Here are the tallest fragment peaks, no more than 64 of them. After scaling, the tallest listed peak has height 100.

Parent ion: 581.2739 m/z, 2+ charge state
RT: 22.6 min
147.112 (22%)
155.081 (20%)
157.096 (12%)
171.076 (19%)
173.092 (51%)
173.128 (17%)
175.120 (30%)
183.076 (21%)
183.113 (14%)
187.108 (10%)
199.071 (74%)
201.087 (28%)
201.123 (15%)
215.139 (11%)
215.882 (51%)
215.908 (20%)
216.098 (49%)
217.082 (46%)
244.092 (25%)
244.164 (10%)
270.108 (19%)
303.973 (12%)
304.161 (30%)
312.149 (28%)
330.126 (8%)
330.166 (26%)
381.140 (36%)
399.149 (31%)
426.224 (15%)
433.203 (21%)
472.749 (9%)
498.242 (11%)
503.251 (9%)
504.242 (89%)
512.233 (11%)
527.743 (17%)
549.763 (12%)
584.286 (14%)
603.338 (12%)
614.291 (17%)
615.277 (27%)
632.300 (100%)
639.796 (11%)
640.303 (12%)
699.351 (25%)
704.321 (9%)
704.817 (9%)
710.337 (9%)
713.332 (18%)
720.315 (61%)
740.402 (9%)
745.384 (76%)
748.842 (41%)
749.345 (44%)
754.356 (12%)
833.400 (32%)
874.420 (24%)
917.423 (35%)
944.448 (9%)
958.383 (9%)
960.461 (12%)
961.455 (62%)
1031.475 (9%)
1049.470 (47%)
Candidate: EASELQAEER 0.99
Elemental formula: C46H76N14O21 | Theoretical neutral mass: 1160.5309 Da | Precursor mass error: +2.0 ppm | Share of listed intensity explained: 38% | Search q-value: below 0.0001 | Protein: Synemin (SYNM, E1BIS6) | Location: 337-346 | Taxon: Bos taurus | Measured neutral mass: 1160.533 Da
Assigned peaks: 173.092 = a2, 175.120 = y1, 183.076 = b2-18, 201.087 = b2, 270.108 = b3-18, 304.161 = y2, 399.149 = b4-18, 433.203 = y3, 504.242 = y4, 512.233 = b5-18, 614.291 = y5-18, 615.277 = y5-17, 632.300 = y5, 745.384 = y6, 874.420 = y7, 961.455 = y8
Apparently also in the isolation window: ISELSEDNQK/2 at m/z 581.78, with 147.112 = y1, 201.123 = b2, 330.166 = b3, 720.315 = y6, 833.400 = y7, 1049.470 = y9

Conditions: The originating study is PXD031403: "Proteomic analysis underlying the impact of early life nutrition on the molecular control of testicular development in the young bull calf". organism=Bos taurus. The sample: material: testes parenchyma. Peptides were generated by digestion with trypsin. Acquisition: HCD on Q Exactive.